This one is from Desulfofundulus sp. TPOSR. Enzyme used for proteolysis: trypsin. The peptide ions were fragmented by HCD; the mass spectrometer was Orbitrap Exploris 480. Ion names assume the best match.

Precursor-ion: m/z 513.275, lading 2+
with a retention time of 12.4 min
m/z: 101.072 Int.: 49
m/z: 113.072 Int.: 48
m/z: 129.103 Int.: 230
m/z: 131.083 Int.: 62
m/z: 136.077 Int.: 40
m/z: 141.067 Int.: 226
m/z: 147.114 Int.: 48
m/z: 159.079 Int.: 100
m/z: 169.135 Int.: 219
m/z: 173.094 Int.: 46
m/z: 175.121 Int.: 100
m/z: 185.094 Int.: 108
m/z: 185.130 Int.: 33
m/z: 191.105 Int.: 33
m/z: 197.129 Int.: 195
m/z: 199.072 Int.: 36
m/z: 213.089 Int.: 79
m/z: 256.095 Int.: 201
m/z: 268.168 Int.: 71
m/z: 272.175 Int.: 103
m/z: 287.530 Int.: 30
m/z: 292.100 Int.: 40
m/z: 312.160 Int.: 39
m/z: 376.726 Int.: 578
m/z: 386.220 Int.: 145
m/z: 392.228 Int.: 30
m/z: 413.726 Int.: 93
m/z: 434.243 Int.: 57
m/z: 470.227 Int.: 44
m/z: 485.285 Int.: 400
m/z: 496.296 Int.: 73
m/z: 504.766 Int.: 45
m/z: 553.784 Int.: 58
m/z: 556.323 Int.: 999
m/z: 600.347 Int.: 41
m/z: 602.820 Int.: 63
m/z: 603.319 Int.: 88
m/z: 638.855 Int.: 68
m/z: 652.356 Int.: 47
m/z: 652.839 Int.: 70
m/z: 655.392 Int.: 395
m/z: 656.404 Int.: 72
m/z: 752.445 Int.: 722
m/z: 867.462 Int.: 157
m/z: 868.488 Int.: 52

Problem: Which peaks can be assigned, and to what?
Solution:
* 131.083 = a(2)
* 141.067 = b(2)-H2O
* 159.079 = b(2)
* 169.135 = int(PV-CO)
* 175.121 = y(1)
* 185.094 = int(DP-CO)
* 197.129 = int(PV)
* 213.089 = int(DP)
* 256.095 = b(3)-H2O
* 268.168 = int(PVA)
* 272.175 = y(2)
* 376.726 = y(7)++
* 386.220 = y(3)
* 434.243 = y(8)++
* 470.227 = b(5)
* 485.285 = y(4)
* 504.766 = precursor-NH3++
* 556.323 = y(5)
* 655.392 = y(6)
* 752.445 = y(7)
* 867.462 = y(8)

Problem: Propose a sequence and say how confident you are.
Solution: GTDPVAVNPR
Assignment confidence: 0.99